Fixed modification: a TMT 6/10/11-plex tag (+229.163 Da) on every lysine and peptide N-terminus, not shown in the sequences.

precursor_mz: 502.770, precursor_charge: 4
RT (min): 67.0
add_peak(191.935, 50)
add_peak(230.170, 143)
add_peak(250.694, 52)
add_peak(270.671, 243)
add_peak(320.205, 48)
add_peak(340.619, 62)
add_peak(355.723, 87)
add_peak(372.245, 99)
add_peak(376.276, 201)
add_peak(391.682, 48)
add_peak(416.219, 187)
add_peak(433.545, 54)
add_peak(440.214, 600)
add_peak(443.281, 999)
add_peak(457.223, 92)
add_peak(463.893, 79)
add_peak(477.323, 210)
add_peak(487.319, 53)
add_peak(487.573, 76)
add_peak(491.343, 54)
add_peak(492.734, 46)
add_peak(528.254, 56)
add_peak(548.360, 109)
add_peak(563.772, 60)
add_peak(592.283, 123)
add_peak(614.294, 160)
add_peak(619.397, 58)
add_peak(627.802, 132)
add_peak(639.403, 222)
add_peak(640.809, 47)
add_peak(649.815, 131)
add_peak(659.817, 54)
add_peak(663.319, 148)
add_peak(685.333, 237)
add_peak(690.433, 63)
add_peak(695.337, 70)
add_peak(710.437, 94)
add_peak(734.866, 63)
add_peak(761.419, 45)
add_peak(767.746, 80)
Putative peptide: AAAPVAAGAAAGGDAAATK and a calcium ion in place of two protons (+37.947 Da), position not fixed by the fragments
How sure: good
Peaks accounted for: 230.170: whole tag, 372.245: b(2), 376.276: y(1), 443.281: b(3), 477.323: y(2), 548.360: y(3), 614.294: y(12)++, 619.397: y(4), 639.403: b(5), 640.809: y(13)-H2O++, 649.815: y(13)++, 685.333: y(14)++, 690.433: y(5), 710.437: b(6), 734.866: y(15)++

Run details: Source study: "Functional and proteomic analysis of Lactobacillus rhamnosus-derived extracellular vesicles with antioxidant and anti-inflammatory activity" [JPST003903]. Sample: Lacticaseibacillus rhamnosus. The proteins underwent trypsin digestion. Precursors were fragmented using HCD.